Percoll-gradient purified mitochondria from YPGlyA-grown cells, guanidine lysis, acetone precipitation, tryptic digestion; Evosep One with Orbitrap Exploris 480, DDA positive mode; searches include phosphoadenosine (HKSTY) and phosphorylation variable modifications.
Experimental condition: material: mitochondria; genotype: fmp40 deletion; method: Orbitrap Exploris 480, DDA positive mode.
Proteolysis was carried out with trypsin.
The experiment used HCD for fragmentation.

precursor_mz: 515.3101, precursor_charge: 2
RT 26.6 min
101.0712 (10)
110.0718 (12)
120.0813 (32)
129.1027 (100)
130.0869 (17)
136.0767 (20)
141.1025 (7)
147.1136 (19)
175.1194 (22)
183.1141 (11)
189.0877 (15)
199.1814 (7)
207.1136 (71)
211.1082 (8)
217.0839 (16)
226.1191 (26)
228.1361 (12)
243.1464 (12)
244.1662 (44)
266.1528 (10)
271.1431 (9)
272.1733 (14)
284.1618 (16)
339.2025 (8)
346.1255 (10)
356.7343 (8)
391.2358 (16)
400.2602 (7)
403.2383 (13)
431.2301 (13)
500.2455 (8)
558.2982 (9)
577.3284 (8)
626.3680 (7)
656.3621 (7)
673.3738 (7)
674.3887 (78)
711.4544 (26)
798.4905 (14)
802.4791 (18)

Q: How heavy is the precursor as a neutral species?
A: By the relation M = (m/z − 1.00728) × 2, M is 1028.606 Da.

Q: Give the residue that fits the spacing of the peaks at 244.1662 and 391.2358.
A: The gap comes to 147.0696. The residue that fits is phenylalanine (F), residue mass 147.0684.

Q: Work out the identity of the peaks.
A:
ion	m/z
imm F	120.0813
y1-H2O+	129.1027
y1-NH3+	130.0869
y1+	147.1136
b2-NH3+	211.1082
b2+	228.1361
y2+	244.1662
PSV-H2O internal	266.1528
PSV internal	284.1618
b3-NH3+	339.2025
y3+	391.2358
PSVF internal	431.2301
y5+	577.3284
y6+	674.3887
y7+	802.4791

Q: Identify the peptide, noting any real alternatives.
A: LNKPSVFPK (prob. 0.99)

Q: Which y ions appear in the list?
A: y1, y2, y3, y5, y6 and y7.